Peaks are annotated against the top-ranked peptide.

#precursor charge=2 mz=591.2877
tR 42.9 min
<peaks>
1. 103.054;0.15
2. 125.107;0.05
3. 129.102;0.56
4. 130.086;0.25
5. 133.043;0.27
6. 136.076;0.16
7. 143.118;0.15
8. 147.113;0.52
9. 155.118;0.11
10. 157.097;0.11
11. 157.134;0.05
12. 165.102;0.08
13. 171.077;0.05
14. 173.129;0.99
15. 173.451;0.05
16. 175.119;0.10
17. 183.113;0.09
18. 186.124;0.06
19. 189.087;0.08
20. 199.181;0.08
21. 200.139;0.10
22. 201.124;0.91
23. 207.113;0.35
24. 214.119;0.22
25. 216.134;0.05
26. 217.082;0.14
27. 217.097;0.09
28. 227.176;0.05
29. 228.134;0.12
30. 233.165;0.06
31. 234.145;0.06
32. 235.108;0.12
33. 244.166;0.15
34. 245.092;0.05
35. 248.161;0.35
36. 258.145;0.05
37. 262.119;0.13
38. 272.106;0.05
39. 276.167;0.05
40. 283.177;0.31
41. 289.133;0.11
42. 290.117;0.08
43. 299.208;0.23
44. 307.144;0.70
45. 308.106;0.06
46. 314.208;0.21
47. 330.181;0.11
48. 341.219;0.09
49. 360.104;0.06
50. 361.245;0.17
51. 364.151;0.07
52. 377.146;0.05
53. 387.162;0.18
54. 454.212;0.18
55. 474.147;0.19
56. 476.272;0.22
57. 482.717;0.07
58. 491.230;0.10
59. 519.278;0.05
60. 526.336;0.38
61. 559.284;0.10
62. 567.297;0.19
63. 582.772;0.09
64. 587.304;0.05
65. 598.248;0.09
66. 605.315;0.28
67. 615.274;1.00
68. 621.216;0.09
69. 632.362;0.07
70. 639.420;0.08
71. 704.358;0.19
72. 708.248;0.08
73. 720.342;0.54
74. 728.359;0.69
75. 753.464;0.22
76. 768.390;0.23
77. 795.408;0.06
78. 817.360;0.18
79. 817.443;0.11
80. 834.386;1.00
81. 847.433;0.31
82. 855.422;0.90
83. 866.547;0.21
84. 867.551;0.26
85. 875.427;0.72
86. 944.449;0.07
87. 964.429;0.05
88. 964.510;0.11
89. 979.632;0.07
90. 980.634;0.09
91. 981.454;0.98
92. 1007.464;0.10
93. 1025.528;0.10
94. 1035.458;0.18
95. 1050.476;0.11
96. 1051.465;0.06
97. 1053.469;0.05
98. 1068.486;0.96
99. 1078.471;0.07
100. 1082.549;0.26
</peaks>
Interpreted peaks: 129.102: y1-H2O, 130.086: y1-NH3, 147.113: y1, 173.129: a2, 183.113: b2-H2O, 201.124: b2, 248.161: y2, 330.181: b3-H2O, 360.104: int DED, 361.245: y3, 377.146: int FND, 474.147: int NDED, 476.272: y4, 482.717: y8-NH3(2+), 491.230: y8(2+), 582.772: p-NH3(2+), 587.304: y5-H2O, 605.315: y5, 720.342: y6, 817.360: y7-NH3, 834.386: y7, 964.429: y8-NH3, 981.454: y8, 1007.464: a9, 1035.458: b9, 1050.476: y9-H2O, 1051.465: y9-NH3, 1068.486: y9
Best hit: LSFNDEDITK
Posterior probability: 0.99
Mods: none
Elemental formula: C51H80N12O20
Calculated monoisotopic mass: 1180.5612 Da
Precursor error: -0.3 ppm
Bond coverage: 9 of 9
Protein match: Molybdenum transport ATP-binding protein ModC (SMUL_2867, A0AA86APM6)
Observed mass: 1180.561 Da
Residues whose order the peaks leave open: none
Probable second peptide in the scan: VGGISYSELTR, charge 2, m/z 591.31; its peaks: 157.097: b2, 175.119: y1, 214.119: b3, 276.167: y2, 768.390: y6, 855.422: y7, 1025.528: y9, 1082.549: y10

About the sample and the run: Species in the dataset: Sulfurospirillum multivorans and Sulfurospirillum cavolei NBRC 109482. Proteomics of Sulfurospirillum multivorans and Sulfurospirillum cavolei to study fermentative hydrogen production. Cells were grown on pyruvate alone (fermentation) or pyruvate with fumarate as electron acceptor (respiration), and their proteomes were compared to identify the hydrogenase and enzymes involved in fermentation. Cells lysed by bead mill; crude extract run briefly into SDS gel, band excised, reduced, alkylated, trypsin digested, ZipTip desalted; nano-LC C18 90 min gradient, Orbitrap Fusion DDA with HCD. Conditions of this sample: material: cells; extract: crude extract, short SDS gel cleanup. The protease used was trypsin. MS2 spectra: HCD, acquired on Orbitrap Fusion.